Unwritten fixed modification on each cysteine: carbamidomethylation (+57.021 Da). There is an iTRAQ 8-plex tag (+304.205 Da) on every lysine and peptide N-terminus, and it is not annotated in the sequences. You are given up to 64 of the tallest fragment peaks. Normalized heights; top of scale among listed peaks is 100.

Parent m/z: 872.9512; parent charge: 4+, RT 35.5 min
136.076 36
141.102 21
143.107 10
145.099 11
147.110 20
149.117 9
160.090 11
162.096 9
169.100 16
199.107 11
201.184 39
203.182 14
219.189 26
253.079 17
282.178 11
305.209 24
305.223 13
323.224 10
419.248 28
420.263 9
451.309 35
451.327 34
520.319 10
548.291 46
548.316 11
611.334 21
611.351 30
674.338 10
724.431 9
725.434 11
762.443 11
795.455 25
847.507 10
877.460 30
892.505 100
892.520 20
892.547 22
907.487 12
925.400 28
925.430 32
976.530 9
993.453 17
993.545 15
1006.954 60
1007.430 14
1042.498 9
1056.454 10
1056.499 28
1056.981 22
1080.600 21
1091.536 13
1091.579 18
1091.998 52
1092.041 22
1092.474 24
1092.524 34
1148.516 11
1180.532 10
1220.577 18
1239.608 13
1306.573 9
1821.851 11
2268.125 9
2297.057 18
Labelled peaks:
ion	m/z
immonium Y	136.076
int(PAL)	282.178
tag ion	305.209
b1	419.248
b2	548.291
y2	611.351
y3	724.431
b4	762.443
y4	795.455
b5	877.460
y5	892.520
b13^2	925.430
b6	976.530
b14^2	1006.954
b15^2	1056.499
y7	1080.600
b7	1091.536
b16^2	1091.998
b8	1220.577
b19-H2O^2	1239.608
Top hit: NEITDVDEPSRCEYVALLSTPALCK (0.99)
Elemental formula: C136[13C]14H246N38[15N]2O50S2 | Calculated monoisotopic mass: 3487.7788 Da | Precursor error: -0.9 ppm | Share of listed intensity explained: 39% | Order taken from the database: I3-T4, P9-E13, S19-T20, C24-K25

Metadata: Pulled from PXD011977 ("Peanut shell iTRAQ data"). Species: Arachis hypogaea. Sample details: run type: fraction series; material: shell; extract: high-pH reversed-phase peptide fraction; itraq channels: mixed treatment conditions. Digestion of the proteins employed trypsin. Measurements were performed with TripleTOF 5600 as the instrument.